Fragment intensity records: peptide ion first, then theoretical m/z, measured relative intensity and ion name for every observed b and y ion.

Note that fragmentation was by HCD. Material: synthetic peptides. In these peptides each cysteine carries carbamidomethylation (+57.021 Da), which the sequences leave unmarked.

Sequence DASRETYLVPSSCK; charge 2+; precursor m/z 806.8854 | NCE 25
147.113 [4] [y(1)]
307.143 [7] [y(2)]
394.175 [5] [y(3)]
430.204 [2] [b(4)]
481.208 [2] [y(4)]
559.247 [2] [b(5)]
578.260 [100] [y(5)]
660.295 [1] [b(6)]
677.329 [11] [y(6)]
713.853 [2] [y(12)²⁺]
749.372 [25] [y(13)²⁺]
790.413 [3] [y(7)]
823.358 [4] [b(7)]
936.442 [12] [b(8)]
953.476 [2] [y(8)]
1035.510 [91] [b(9)]
1054.524 [1] [y(9)]
1219.595 [3] [b(11)]
1306.627 [5] [b(12)]
1466.658 [3] [b(13)]

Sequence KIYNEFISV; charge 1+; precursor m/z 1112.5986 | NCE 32
405.250 [27] [b(3)]
519.293 [18] [b(4)]
648.335 [38] [b(5)]
795.404 [84] [b(6)]
908.488 [100] [b(7)]
995.520 [30] [b(8)]

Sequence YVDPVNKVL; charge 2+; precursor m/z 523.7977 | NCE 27
132.102 [18] [y(1)]
231.170 [5] [y(2)]
263.139 [60] [b(2)]
335.218 [13] [y(6)²⁺]
359.265 [4] [y(3)]
378.166 [44] [b(3)]
392.732 [15] [y(7)²⁺]
408.716 [5] [b(7)²⁺]
458.250 [8] [b(8)²⁺]
473.308 [9] [y(4)]
475.219 [2] [b(4)]
572.377 [4] [y(5)]
574.287 [4] [b(5)]
669.429 [82] [y(6)]
688.330 [5] [b(6)]
784.456 [100] [y(7)]
816.425 [16] [b(7)]
883.525 [8] [y(8)]
915.493 [22] [b(8)]

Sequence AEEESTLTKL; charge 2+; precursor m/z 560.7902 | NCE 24
132.102 [11] [y(1)]
201.087 [67] [b(2)]
260.197 [17] [y(2)]
330.130 [15] [b(3)]
361.245 [18] [y(3)]
459.172 [9] [b(4)]
460.750 [10] [y(8)²⁺]
474.329 [8] [y(4)]
495.243 [14] [b(9)²⁺]
525.272 [6] [y(9)²⁺]
546.204 [5] [b(5)]
575.376 [12] [y(5)]
647.252 [3] [b(6)]
662.408 [28] [y(6)]
760.336 [6] [b(7)]
791.451 [31] [y(7)]
861.384 [10] [b(8)]
920.494 [100] [y(8)]
989.479 [5] [b(9)]
1049.536 [3] [y(9)]

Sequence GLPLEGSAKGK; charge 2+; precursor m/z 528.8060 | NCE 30
171.113 [3] [b(2)]
204.134 [2] [y(2)]
268.166 [2] [b(3)]
443.753 [100] [y(9)²⁺]
547.320 [8] [y(6)]
676.362 [18] [y(7)]
789.446 [8] [y(8)]
886.499 [14] [y(9)]

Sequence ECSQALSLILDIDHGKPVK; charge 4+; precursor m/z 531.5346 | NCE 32
147.113 [17] [y(1)]
246.181 [3] [y(2)]
290.081 [8] [b(2)]
333.208 [5] [y(6)²⁺]
343.234 [27] [y(3)]
377.113 [2] [b(3)]
390.722 [3] [y(7)²⁺]
412.243 [2] [y(11)³⁺]
447.264 [12] [y(8)²⁺]
471.329 [3] [y(4)]
504.777 [36] [y(9)²⁺]
505.171 [14] [b(4)]
528.350 [11] [y(5)]
561.319 [100] [y(10)²⁺]
576.208 [61] [b(5)]
617.861 [82] [y(11)²⁺]
665.409 [26] [y(6)]
674.403 [21] [y(12)²⁺]
689.292 [5] [b(6)]
717.919 [60] [y(13)²⁺]
774.461 [4] [y(14)²⁺]
776.324 [7] [b(7)]
780.436 [16] [y(7)]
809.980 [2] [y(15)²⁺]
889.408 [3] [b(8)]
893.520 [10] [y(8)]
1008.547 [23] [y(9)]
1121.631 [16] [y(10)]
1234.715 [3] [y(11)]

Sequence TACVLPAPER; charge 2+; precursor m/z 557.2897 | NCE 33
173.092 [7] [b(2)]
175.119 [6] [y(1)]
285.156 [3] [y(5)²⁺]
333.123 [17] [b(3)]
341.698 [1] [y(6)²⁺]
401.214 [5] [y(3)]
432.191 [6] [b(4)]
472.251 [3] [y(4)]
545.275 [1] [b(5)]
569.304 [100] [y(5)]
682.388 [39] [y(6)]
781.457 [22] [y(7)]
941.487 [14] [y(8)]

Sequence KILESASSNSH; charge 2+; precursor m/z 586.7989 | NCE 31
156.077 [85] [y(1)]
242.186 [20] [b(2)]
243.109 [14] [y(2)]
355.270 [12] [b(3)]
444.184 [11] [y(4)]
531.216 [17] [y(5)]
602.253 [10] [y(6)]
642.382 [6] [b(6)]
689.285 [43] [y(7)]
818.328 [41] [y(8)]
931.412 [100] [y(9)]
1017.521 [18] [b(10)]
1044.496 [28] [y(10)]

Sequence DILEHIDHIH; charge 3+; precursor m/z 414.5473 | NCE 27
156.077 [60] [y(1)]
229.118 [16] [b(2)]
269.161 [9] [y(2)]
386.198 [65] [y(6)²⁺]
406.220 [7] [y(3)]
450.720 [23] [y(7)²⁺]
507.262 [100] [y(8)²⁺]
521.247 [12] [y(4)]
608.304 [5] [b(5)]
634.331 [16] [y(5)]
771.390 [9] [y(6)]

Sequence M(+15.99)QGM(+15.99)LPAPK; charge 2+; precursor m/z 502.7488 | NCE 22
147.113 [4] [y(1)]
244.166 [42] [y(2)]
276.101 [47] [b(2)]
315.203 [7] [y(3)]
333.123 [4] [b(3)]
412.255 [45] [y(4)]
429.231 [4] [y(8)²⁺]
480.158 [9] [b(4)]
525.340 [14] [y(5)]
593.242 [18] [b(5)]
672.375 [11] [y(6)]
729.396 [100] [y(7)]
761.332 [27] [b(7)]
857.455 [10] [y(8)]

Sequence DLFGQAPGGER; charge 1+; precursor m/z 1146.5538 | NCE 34
175.119 [45] [y(1)]
229.118 [7] [b(2)]
304.162 [3] [y(2)]
361.183 [2] [y(3)]
376.187 [11] [b(3)]
418.204 [2] [y(4)]
433.208 [6] [b(4)]
515.257 [40] [y(5)]
561.267 [6] [b(5)]
586.294 [13] [y(6)]
632.304 [13] [b(6)]
714.353 [4] [y(7)]
729.357 [2] [b(7)]
771.374 [7] [y(8)]
918.443 [5] [y(9)]
1031.527 [100] [y(10)]